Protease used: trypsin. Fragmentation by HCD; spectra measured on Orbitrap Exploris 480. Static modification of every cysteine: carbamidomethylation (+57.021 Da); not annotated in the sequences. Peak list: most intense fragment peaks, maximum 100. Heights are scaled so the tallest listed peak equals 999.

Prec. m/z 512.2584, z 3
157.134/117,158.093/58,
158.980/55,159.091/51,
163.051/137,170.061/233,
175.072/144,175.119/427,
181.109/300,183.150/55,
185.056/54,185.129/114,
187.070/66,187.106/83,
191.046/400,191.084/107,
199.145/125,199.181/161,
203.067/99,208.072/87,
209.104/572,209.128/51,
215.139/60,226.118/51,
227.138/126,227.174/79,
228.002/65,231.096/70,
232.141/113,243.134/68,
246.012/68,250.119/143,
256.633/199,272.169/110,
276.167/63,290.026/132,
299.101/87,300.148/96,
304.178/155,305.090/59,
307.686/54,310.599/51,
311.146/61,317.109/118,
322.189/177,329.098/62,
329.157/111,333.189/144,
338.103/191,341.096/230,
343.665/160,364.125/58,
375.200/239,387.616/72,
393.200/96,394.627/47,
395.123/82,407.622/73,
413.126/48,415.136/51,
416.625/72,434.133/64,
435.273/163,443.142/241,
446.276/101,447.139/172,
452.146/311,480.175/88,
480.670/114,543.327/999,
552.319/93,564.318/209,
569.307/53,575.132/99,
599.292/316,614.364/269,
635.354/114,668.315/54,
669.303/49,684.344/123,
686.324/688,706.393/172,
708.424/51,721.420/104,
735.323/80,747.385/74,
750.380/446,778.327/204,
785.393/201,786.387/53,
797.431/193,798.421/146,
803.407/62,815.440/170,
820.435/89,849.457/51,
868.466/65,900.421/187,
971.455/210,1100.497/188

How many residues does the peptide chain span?
Number of residues: 14.

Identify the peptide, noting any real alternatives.
HALLEADVSSHAER
ID confidence: firm

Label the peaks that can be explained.
158.093 [y1-NH3], 175.119 [y1], 181.109 [a2], 209.104 [b2], 256.633 [y4 2+], 300.148 [y5 2+], 304.178 [b3-H2O], 322.189 [b3], 343.665 [y6 2+], 375.200 [y3], 393.200 [y7 2+], 435.273 [b4], 564.318 [b5], 599.292 [y5], 635.354 [b6], 668.315 [y6-H2O], 669.303 [y6-NH3], 686.324 [y6], 750.380 [b7], 785.393 [y7], 849.457 [b8], 900.421 [y8], 971.455 [y9], 1100.497 [y10]

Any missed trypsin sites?
None present.

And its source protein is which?
Spectrin alpha chain (A0A8R2C711), residues 724 to 737 (shared; other genes: 4).

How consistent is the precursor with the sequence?
From the calculated m/z, 512.2585, an error of -0.1 ppm follows.